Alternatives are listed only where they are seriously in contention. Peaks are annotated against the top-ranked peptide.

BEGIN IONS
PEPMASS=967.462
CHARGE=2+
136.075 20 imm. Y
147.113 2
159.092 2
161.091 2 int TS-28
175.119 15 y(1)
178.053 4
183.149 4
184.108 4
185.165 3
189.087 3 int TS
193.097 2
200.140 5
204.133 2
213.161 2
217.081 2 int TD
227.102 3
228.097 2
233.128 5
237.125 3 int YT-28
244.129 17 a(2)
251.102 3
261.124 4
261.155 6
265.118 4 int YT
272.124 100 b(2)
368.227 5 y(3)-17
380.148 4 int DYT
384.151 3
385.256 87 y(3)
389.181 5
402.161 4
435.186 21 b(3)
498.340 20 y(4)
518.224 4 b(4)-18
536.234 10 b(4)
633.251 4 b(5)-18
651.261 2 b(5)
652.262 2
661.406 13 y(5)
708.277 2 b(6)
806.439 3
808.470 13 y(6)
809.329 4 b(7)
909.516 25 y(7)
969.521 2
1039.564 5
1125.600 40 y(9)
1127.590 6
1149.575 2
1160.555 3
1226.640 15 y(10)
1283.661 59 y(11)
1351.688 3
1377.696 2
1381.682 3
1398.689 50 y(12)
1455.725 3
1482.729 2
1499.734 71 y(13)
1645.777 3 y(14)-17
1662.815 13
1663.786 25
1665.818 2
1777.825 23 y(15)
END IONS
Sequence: (+57.02)-VDYTDGTSETFYIPLR
Assignment confidence: 85%
Close rivals: something unlisted, probability 15%
Mods: carbamidomethylation on the N-terminus
Share of listed intensity explained: 82%
Cleavages seen: 13 of 15
Stretches of unproven order: S8-E9, P14-L15

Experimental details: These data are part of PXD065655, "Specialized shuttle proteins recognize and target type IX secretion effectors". The sample was sourced from Flavobacterium johnsoniae. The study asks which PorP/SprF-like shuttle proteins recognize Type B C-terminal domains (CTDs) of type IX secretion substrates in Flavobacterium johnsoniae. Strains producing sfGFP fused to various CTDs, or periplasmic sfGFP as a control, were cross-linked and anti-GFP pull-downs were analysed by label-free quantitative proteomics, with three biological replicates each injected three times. Experimental condition: strain: CJ1827 (streptomycin-resistant derivative of ATCC 17061); material: cell lysate; medium: Casitone Yeast Extract (CYE); extract: anti-GFP co-immunoprecipitation after DSSO cross-linking. Proteins were digested with trypsin. Spectrometer: Q Exactive Plus. Where isotope peaks gave a fragment's charge, it was converted to its singly charged m/z.